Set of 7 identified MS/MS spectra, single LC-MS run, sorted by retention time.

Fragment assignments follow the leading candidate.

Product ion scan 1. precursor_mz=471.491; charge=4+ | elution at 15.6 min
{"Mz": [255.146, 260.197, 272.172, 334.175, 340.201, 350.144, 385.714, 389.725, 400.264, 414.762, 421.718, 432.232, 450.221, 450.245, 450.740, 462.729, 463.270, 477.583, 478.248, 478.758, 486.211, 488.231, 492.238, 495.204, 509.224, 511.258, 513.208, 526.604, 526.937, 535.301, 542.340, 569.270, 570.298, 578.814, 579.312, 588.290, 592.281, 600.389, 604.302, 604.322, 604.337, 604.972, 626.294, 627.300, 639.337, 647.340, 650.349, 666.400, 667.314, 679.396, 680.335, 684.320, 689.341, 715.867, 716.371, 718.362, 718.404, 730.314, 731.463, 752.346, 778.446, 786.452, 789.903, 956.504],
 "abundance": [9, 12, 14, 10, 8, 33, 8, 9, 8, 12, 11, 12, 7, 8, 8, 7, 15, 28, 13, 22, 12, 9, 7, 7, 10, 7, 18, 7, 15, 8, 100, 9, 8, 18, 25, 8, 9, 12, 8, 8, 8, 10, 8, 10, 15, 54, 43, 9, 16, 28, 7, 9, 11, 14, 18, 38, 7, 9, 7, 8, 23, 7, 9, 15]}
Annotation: 255.146: y2-NH3+ | 272.172: y2+ | 340.201: y6++ | 400.264: y3+ | 450.245: y8++ | 477.583: y13+++ | 478.758: y9++ | 509.224: internal-FHHS | 526.604: y14+++ | 535.301: y10++ | 542.340: y5+ | 570.298: y11-NH3++ | 578.814: y11++ | 579.312: y11++ M+1 | 647.340: y12++ | 679.396: y6+ | 715.867: y13++ | 716.371: y13++ M+1 | 956.504: y9+
Sequences that fit:
* ASFFHHSIGGYHAAKPR [99%]
Observed mass: 1881.935 Da

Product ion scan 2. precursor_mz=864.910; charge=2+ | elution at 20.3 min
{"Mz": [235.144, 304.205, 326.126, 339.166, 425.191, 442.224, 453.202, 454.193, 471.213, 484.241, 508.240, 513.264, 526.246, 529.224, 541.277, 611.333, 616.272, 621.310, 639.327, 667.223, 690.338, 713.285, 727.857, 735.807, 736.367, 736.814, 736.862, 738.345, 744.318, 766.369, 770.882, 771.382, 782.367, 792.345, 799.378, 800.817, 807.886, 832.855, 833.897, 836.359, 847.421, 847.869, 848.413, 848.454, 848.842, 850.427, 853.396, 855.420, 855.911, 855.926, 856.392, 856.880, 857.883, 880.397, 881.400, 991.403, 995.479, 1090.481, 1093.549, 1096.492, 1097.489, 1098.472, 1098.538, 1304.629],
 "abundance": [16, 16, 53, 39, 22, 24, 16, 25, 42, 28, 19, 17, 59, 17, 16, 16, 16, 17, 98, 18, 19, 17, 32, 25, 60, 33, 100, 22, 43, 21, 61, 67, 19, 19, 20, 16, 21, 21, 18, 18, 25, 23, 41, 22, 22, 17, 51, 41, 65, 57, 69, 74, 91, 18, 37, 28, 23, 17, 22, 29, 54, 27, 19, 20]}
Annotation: 326.126: b3+ | 425.191: b4+ | 508.240: b5-H2O+ | 526.246: b5+ | 611.333: a6+ | 621.310: b6-H2O+ | 639.327: b6+ | 770.882: y13++ | 771.382: y13++ M+1 | 799.378: y14++ | 855.911: p-H2O++ | 856.392: p-NH3++ | 1090.481: y9+ | 1304.629: y11+
Sequences that fit:
* MGHVTIVNENMQEAR [90%]
Observed mass: 1727.805 Da

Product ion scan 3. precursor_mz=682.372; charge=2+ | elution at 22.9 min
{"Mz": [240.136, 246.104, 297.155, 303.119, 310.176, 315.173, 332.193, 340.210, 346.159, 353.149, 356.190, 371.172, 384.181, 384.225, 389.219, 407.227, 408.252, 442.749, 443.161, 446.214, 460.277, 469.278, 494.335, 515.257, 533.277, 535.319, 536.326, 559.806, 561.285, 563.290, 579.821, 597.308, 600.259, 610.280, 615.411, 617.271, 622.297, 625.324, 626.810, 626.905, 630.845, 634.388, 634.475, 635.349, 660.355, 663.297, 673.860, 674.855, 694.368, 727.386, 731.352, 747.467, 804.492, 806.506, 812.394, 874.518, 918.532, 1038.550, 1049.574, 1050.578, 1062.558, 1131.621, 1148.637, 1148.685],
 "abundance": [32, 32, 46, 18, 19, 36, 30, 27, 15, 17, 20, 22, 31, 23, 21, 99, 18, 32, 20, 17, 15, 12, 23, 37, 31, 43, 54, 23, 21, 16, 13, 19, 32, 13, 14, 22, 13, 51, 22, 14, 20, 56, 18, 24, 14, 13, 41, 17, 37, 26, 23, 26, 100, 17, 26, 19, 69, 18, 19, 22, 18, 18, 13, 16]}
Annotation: 297.155: b3-H2O+ | 310.176: y2+ | 407.227: y3+ | 535.319: y4+ | 617.271: b6+ | 634.388: y5+ | 673.860: p-NH3++ | 747.467: y6+ | 804.492: y7+ | 812.394: b8-NH3+ | 918.532: y8+ | 1049.574: y9+ | 1050.578: y9+ M+1 | 1131.621: y10-NH3+ | 1148.637: y10+
Sequences that fit:
* NTVMNGLVKPYK [99%]
Observed mass: 1362.729 Da

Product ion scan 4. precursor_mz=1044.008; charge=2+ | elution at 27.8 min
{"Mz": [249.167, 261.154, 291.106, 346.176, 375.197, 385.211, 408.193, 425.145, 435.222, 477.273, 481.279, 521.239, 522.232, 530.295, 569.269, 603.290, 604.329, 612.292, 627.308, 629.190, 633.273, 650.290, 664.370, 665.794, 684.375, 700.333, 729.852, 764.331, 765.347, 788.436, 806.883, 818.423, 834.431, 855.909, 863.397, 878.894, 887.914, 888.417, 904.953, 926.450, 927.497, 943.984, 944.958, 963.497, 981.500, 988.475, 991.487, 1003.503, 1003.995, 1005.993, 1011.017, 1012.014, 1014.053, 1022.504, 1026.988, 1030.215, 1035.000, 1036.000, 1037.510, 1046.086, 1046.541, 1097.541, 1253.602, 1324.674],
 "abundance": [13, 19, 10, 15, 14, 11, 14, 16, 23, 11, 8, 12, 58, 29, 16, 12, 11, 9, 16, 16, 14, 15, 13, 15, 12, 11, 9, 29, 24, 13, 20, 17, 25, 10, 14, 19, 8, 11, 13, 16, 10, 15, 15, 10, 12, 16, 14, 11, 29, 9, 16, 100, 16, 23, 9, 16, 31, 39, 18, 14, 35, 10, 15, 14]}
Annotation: 261.154: y2+ | 408.193: y3+ | 435.222: internal-SIYA | 477.273: b4+ | 522.232: y4+ | 530.295: b5-H2O+ | 627.308: y10++ | 633.273: y5-NH3+ | 650.290: y5+ | 700.333: y6-CH4SO+ | 764.331: y6+ | 834.431: b8+ | 863.397: y7+ | 878.894: y15-NH3++ | 904.953: b16-H2O++ | 927.497: y8-CH4SO+ | 963.497: b9-H2O+ | 981.500: b9+ | 991.487: y8+ | 1012.014: p-CH4SO++ | 1035.000: p-H2O++ | 1253.602: y10+
Sequences that fit:
* LSIYANTAFDKVNQNM[Oxidation]NK [99%]
Observed mass: 2086.001 Da

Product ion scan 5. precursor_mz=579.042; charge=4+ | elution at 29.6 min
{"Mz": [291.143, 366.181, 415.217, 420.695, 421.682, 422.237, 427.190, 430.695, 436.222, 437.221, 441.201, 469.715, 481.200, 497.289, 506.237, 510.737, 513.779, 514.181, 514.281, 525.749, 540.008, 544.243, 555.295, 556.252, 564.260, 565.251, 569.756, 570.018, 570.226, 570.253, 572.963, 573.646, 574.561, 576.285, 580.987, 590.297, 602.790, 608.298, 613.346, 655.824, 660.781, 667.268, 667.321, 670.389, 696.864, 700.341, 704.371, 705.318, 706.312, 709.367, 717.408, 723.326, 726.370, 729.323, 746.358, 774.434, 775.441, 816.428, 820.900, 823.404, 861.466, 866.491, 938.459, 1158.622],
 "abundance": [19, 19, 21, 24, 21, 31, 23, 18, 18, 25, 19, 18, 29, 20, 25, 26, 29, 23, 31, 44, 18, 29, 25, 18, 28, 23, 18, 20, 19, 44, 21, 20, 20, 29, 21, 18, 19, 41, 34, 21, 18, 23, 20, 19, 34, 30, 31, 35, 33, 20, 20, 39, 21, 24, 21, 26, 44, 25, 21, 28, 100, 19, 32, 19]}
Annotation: 576.285: b10++ | 700.341: y19+++ | 717.408: y6+ | 746.358: y14++ | 774.434: y7+ | 861.466: y8+
Sequences that fit:
* TLELHDIDVDTAESGEEALKK [90%]
Observed mass: 2312.139 Da

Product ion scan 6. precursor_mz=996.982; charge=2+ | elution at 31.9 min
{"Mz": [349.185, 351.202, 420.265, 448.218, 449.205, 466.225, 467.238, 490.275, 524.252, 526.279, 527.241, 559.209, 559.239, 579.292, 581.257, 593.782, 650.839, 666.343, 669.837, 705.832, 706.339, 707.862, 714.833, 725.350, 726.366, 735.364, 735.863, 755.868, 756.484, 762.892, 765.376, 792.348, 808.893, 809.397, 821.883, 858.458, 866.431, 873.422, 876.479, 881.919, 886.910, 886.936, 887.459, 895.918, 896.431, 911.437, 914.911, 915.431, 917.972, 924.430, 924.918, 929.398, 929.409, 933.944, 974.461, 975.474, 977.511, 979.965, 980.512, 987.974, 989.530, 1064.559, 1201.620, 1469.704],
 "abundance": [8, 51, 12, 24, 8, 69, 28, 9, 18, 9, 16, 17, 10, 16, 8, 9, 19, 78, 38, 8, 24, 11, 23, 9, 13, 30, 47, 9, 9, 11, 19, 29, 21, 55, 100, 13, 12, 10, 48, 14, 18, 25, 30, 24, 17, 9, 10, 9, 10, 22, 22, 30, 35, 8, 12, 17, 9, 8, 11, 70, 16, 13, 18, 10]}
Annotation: 351.202: y3+ | 448.218: y4-H2O+ | 449.205: y4-NH3+ | 466.225: y4+ | 524.252: b5+ | 559.239: b10++ | 666.343: y6+ | 669.837: y12++ | 705.832: b13-H2O++ | 714.833: b13++ | 726.366: y13-H2O++ | 735.364: y13++ | 735.863: y13++ M+1 | 792.348: b7+ | 808.893: y14++ | 821.883: b15++ | 858.458: y8-H2O+ | 876.479: y8+ | 886.936: y16++ | 914.911: b17-H2O++ | 929.409: b8+ | 977.511: y9+ | 987.974: p-H2O++ | 1064.559: y10+ | 1201.620: y11+ | 1469.704: y13+
Sequences that fit:
* GYGVFMHHSTPITVDFGK [99%]
Observed mass: 1991.949 Da

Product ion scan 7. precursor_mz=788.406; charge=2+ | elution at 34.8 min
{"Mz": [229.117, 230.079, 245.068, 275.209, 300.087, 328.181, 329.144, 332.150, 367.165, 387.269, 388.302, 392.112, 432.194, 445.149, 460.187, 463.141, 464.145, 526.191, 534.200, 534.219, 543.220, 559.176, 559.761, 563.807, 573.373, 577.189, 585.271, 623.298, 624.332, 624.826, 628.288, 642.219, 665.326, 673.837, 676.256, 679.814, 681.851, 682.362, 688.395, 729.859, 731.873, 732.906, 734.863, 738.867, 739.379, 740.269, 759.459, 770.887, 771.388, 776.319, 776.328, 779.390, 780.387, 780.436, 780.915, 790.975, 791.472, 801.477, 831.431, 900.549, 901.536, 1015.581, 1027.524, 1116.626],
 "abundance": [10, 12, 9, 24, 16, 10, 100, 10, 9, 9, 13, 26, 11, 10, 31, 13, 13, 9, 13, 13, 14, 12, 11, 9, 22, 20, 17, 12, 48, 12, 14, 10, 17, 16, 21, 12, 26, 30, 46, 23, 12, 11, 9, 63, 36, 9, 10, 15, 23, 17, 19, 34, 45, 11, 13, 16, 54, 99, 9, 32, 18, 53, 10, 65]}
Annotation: 229.117: internal-ID | 275.209: y2+ | 329.144: b3+ | 460.187: b4+ | 543.220: b5-H2O+ | 573.373: y5+ | 624.332: y11++ | 676.256: b6+ | 681.851: y12++ | 688.395: y6+ | 729.859: y13-H2O++ | 738.867: y13++ | 779.390: p-H2O++ | 801.477: y7+ | 900.549: y8+ | 1015.581: y9+ | 1116.626: y10+
Sequences that fit:
* VNDMTDVIDNALKK [99%]
Observed mass: 1574.797 Da

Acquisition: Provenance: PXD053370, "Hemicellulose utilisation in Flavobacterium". Taxonomy: Flavobacterium sp. F52. Cultures harvested at mid-late growth, lysed by boiling in LDS buffer, single SDS-PAGE gel band excised, reduced/alkylated, trypsin digested; nanoLC-ESI-MS/MS on Orbitrap Fusion, 60 min gradient, 25 cm column; MaxQuant LFQ. The sample: strain: DSM2064 (UW101); material: whole cells; medium: minimal A medium with xyloglucan. Protease used: trypsin. Spectra from Orbitrap Fusion.